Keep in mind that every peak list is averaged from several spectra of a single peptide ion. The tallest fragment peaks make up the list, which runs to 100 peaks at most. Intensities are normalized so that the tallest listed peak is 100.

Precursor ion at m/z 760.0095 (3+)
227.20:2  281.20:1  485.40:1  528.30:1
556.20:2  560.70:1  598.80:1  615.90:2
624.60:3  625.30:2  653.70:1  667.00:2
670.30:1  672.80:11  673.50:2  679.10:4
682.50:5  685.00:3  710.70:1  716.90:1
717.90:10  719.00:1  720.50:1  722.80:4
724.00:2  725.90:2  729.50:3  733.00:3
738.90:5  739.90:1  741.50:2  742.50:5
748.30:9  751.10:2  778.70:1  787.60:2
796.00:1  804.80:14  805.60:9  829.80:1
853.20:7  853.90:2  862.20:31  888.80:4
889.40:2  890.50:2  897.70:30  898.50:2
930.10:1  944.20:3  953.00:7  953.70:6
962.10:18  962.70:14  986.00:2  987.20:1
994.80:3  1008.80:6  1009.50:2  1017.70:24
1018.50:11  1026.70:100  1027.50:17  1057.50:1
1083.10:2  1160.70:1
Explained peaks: 682.50 y12++, 717.90 y13++, 804.80 y15++, 862.20 y16++, 897.70 y17++, 962.10 y18++, 1026.70 y19++, 1083.10 y20++, 227.20 b2+, 556.20 b5+, 953.00 y18-H2O++, 1017.70 y19-H2O++
Shortlist:
  LLEEANSSADENDSHSM[Oxidation]ATIK (0.99)
Elemental formula: C91H148N26O40S | Theoretical neutral mass: 2277.0067 Da | From protein: Protein transport protein gos1 (gos1, Q09835)

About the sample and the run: The sample derives from Schizosaccharomyces pombe. The fragmentation method was CID. MS2 resolution: low (0.5 m/z tolerance).